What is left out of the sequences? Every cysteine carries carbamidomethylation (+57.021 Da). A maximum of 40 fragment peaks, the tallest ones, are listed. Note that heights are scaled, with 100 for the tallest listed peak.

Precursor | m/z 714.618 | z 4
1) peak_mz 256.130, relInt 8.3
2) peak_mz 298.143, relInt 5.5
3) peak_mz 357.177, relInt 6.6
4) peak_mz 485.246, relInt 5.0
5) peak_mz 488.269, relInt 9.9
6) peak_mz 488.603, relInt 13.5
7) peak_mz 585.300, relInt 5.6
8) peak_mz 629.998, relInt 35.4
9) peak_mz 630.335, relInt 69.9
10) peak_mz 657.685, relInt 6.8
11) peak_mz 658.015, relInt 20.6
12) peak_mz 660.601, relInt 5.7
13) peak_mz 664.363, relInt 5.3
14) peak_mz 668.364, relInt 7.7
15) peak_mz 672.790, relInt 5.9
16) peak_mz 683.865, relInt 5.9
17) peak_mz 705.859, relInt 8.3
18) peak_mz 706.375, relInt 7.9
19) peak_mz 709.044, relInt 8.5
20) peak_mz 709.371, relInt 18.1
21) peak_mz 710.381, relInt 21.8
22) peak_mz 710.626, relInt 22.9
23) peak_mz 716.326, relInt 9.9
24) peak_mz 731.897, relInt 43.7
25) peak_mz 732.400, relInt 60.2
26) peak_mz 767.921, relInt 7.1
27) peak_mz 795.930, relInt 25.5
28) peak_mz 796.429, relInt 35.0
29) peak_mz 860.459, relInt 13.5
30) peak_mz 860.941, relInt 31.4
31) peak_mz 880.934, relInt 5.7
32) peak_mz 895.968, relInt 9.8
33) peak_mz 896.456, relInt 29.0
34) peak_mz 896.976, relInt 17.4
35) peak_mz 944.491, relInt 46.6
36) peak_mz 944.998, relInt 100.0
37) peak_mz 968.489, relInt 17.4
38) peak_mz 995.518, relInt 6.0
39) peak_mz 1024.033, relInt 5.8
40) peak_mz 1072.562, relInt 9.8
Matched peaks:
- y17^2 M+1, 944.998
- y17^3 M+1, 630.335
- y12^2 M+1, 732.400
- y17^2, 944.491
- y12^2, 731.897
- y17^3, 629.998
- y14^2 M+1, 796.429
- y14^2, 795.930
- b9, 968.489
- y12^3 M+1, 488.603
- y15^2, 860.459
- y12^3, 488.269
- y16^2, 895.968
- PGT internal, 256.130
- b6^2, 357.177
- b5, 585.300
Peptide call: AEKQQQPGTPAEGAPQQEQAQRPPRK
Certainty: 90%
Runners-up: none
Formula: C119H195N41O41; Calculated mass: 2854.4434 Da; Share of listed intensity explained: 64%; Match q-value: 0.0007; Taxon: Myxococcus xanthus; Measured neutral mass: 2854.443 Da

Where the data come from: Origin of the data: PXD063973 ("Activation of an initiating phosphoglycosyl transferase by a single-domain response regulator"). In terms of species, the sample is from Myxococcus xanthus DK 1622. Conditions of this sample: strain: DK1622 background; material: cells. Enzyme: trypsin. Acquired on Orbitrap Exploris 480 with HCD.